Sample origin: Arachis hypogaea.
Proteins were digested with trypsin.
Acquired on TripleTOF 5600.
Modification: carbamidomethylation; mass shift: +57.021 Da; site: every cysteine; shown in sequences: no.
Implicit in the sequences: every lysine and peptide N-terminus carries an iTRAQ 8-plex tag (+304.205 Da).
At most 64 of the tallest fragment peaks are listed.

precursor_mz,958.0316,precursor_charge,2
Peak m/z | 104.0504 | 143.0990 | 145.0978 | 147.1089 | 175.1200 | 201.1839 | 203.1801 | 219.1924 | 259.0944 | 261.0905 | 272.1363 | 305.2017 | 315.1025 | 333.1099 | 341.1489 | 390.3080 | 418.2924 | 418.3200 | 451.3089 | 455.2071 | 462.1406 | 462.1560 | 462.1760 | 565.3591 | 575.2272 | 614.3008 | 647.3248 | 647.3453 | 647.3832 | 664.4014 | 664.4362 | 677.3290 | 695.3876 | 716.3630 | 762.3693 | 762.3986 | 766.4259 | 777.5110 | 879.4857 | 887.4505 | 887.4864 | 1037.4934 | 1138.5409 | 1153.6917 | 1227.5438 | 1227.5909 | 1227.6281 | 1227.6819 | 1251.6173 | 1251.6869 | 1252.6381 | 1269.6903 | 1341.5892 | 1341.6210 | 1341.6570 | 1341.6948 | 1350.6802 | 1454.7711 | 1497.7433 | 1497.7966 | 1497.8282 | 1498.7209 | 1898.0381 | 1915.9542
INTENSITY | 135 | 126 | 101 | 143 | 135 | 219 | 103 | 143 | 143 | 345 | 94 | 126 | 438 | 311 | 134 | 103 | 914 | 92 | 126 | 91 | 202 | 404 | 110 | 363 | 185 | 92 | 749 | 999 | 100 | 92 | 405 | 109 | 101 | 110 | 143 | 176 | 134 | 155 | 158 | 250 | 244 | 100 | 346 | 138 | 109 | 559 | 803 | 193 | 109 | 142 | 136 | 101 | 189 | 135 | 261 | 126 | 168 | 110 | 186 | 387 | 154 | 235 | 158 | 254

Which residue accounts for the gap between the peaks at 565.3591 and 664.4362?
The gap is 99.0771, which matches valine (V), residue mass 99.0684.

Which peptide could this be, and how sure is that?
  IFVLTQFN(+0.98)SASLNR: firm

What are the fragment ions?
647.3453 y6
418.2924 b1
664.4362 b3
565.3591 b2
1138.5409 y10
1497.7433 y13
1350.6802 y12
777.5110 b4
762.3693 y7
1251.6869 b8-NH3
1153.6917 b7
175.1200 y1
1251.6173 y11
390.3080 a1
1037.4934 y9
272.1363 y2-NH3

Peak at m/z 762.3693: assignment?
m/z 762.3693, ion y7, the last 7 residues (NSASLNR), charge 1+.

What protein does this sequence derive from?
Glucose-1-phosphate adenylyltransferase (Ahy_A07g036278, A0A445CFS5), residues 141 to 154 (shared; other genes: 3).